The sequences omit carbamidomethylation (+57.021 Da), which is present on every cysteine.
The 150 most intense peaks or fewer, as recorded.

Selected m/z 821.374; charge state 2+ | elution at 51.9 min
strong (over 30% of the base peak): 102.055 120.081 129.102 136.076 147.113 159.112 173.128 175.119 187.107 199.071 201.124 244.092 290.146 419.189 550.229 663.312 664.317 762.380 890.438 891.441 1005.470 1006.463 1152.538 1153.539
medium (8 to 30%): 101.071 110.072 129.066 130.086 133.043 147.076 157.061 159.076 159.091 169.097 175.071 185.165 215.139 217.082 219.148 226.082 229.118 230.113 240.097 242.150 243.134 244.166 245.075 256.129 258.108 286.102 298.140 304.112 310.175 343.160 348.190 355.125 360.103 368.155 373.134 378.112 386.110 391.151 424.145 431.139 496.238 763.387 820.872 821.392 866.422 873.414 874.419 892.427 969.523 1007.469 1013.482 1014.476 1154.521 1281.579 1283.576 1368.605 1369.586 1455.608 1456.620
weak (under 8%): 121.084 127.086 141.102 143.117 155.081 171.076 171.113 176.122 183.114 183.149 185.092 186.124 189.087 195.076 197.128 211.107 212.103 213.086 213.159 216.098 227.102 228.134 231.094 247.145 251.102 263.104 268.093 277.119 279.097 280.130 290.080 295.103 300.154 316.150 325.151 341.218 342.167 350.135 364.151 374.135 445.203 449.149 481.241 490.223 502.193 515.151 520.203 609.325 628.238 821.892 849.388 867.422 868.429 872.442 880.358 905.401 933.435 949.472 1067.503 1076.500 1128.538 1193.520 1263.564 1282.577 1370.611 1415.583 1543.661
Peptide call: VSSSEFDQVLMEDR, 99%
Mods: none
Formula: C68H108N18O27S
Cleavages seen: 12 of 13
Protein's organism: Homo sapiens
Measured neutral mass: 1640.733 Da
Residues whose order the peaks leave open: V1-S2
Matched peaks: 175.119 -> y1, 290.146 -> y2, 419.189 -> y3, 550.229 -> y4, 663.312 -> y5, 762.380 -> y6, 890.438 -> y7, 1005.470 -> y8, 1152.538 -> y9, 1281.579 -> y10, 1368.605 -> y11, 187.107 -> b2, 880.358 -> b8, 873.414 -> y7-NH3, 1263.564 -> y10-H2O, 169.097 -> b2-H2O, 256.129 -> b3-H2O, 343.160 -> b4-H2O, 159.112 -> a2, 147.076 -> int SS-CO, 157.061 -> int SS-H2O, 175.071 -> int SS, 185.165 -> int VL-CO, 189.087 -> int SE-CO, 199.071 -> int SE-H2O, 213.159 -> int VL, 216.098 -> int DQ-CO, 217.082 -> int SE, 228.134 -> int QV, 244.092 -> int DQ, 245.075 -> int ED, 263.104 -> int FD, 277.119 -> int EF, 286.102 -> int SSE-H2O, 304.112 -> int SSE, 341.218 -> int QVL, 364.151 -> int SEF, 520.203 -> int EFDQ, 101.071 -> immonium Q, 102.055 -> immonium E, 120.081 -> immonium F, 121.084 -> immonium F isotope, 176.122 -> y1 isotope, 664.317 -> y5 isotope, 763.387 -> y6 isotope, 874.419 -> y7-NH3 isotope, 891.441 -> y7 isotope, 1153.539 -> y9 isotope, 1282.577 -> y10 isotope

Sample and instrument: The specimen is from Homo sapiens. Note that fragmentation was by HCD.